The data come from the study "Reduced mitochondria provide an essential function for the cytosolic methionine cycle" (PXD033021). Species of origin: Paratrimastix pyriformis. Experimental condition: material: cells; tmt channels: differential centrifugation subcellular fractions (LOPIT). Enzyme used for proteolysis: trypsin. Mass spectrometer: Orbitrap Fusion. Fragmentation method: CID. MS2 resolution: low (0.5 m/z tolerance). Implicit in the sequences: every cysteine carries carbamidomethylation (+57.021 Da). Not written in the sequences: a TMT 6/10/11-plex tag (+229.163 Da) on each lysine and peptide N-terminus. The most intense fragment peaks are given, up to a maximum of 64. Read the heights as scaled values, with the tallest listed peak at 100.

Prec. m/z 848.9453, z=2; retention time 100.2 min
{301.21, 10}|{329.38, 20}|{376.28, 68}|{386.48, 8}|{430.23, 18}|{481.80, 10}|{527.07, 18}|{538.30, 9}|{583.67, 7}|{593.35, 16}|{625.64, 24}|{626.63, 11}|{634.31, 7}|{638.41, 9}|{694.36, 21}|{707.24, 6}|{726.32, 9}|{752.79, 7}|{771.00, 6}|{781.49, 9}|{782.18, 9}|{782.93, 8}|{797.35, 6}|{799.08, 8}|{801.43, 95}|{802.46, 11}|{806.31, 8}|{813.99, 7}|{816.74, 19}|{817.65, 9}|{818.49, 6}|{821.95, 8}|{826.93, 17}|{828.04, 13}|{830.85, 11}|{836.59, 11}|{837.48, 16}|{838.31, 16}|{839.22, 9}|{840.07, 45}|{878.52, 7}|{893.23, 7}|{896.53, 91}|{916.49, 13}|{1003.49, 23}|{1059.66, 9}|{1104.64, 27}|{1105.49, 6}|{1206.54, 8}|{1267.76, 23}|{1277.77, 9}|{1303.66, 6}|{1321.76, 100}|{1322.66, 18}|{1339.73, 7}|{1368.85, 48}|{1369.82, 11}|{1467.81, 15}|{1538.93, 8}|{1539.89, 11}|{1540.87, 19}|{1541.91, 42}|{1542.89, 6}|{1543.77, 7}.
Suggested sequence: VTYTSDYFDK
Certainty: very strong
Calculated monoisotopic mass: 1695.8761 Da
Precursor error: -0.1 ppm
Explained intensity: 63%
Backbone bonds with an ion: 9 of 9
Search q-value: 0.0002
Species: Paratrimastix pyriformis
Peak assignments: 301.21 a(1) | 329.38 b(1) | 376.28 y(1) | 430.23 b(2) | 593.35 b(3) | 634.31 y(8)^2+ | 638.41 y(3) | 694.36 b(4) | 781.49 b(5) | 801.43 y(4) | 802.46 y(4) M+1 | 840.07 precursor-18^2+ | 878.52 b(6)-18 | 896.53 b(6) | 916.49 y(5) | 1003.49 y(6) | 1059.66 b(7) | 1104.64 y(7) | 1105.49 y(7) M+1 | 1206.54 b(8) | 1267.76 y(8) | 1303.66 b(9)-18 | 1321.76 b(9) | 1322.66 b(9) M+1 | 1368.85 y(9) | 1369.82 y(9) M+1